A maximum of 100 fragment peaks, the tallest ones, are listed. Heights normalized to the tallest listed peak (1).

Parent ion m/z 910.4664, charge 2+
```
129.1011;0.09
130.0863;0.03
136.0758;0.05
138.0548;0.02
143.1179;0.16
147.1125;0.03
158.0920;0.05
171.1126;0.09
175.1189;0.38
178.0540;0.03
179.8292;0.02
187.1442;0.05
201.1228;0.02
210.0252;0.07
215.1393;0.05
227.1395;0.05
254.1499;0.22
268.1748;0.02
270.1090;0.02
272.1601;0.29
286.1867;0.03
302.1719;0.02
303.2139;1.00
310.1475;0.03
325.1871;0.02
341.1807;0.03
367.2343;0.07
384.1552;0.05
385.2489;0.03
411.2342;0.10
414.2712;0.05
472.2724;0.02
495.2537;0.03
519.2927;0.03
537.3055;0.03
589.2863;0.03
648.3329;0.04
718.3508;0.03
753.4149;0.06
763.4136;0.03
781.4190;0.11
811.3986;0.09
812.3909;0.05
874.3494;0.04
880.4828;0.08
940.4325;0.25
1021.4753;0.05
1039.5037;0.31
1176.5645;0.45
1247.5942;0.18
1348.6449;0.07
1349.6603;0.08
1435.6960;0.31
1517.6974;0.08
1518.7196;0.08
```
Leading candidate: GITISTAHVEYETKN(+0.98)R (probable) / GITISTAHVEYETN(+0.98)KR (outside chance)
The peaks leave doubt about the order of one residue pair.
Modifications: deamidation on N15
Elemental formula: C78H126N22O28
Calculated mass: 1818.9112 Da
Explained intensity: 62%
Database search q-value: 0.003
Measured neutral mass: 1818.918 Da
Matched peaks for the first candidate:
136.0758: immonium Y
143.1179: a2
158.0920: y1-17
171.1126: b2
175.1189: y1
187.1442: internal IT-28
201.1228: internal IS
215.1393: internal IT
254.1499: b3-18
272.1601: b3
302.1719: internal TIS
367.2343: b4-18
385.2489: b4
472.2724: b5
519.2927: y4
648.3329: y5
718.3508: y12^2
763.4136: b8-18
781.4190: b8
811.3986: y6
880.4828: b9
940.4325: y7
1021.4753: y8-18
1039.5037: y8
1176.5645: y9
1247.5942: y10
1348.6449: y11
1435.6960: y12

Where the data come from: The peptides result from digestion with trypsin. Instrument of acquisition: Q Exactive.